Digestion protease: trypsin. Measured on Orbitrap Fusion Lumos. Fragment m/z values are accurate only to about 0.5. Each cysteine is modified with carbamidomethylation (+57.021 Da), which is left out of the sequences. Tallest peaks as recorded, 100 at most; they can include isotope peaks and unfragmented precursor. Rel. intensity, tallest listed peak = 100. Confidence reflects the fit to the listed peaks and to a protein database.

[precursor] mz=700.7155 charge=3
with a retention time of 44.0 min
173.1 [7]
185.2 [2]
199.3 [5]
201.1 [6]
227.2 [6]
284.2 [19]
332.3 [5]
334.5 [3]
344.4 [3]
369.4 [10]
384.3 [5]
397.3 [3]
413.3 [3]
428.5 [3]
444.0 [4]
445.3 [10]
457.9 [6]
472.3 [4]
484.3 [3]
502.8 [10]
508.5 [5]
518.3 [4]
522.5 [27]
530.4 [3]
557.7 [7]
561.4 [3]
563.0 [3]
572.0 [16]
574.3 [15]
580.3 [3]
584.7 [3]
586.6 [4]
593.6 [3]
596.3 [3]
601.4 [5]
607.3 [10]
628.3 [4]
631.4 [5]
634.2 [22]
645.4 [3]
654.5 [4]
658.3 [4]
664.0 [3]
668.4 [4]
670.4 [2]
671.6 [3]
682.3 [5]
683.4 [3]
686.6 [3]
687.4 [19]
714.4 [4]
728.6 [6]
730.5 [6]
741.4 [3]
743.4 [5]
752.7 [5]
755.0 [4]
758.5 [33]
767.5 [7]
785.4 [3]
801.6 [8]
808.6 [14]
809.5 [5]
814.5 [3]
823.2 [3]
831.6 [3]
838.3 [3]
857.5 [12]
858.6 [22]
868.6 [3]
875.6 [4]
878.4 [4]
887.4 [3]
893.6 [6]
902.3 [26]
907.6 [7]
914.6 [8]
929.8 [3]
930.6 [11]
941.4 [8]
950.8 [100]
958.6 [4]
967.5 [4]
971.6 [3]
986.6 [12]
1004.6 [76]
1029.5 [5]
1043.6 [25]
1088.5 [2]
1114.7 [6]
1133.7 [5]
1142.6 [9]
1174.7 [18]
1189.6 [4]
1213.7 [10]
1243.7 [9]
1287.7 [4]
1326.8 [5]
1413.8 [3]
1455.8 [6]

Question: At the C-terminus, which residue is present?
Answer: Lysine, K.

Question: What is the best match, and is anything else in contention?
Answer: AEPSVIRDVFEVAIELGQK, 0.99

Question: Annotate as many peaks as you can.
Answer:
m/z 173.1: a2
m/z 201.1: b2
m/z 332.3: y3
m/z 445.3: y4
m/z 574.3: y5
m/z 634.2: y17+++
m/z 670.4: y6-NH3
m/z 687.4: y6
m/z 741.4: y7-NH3
m/z 758.5: y7
m/z 857.5: y8
m/z 858.6: y15++
m/z 868.6: b8
m/z 902.3: y16++
m/z 950.8: y17++
m/z 967.5: b9
m/z 986.6: y9
m/z 1114.7: b10
m/z 1133.7: y10
m/z 1243.7: b11
m/z 1413.8: b13

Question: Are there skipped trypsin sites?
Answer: Total missed: 1 (after R7).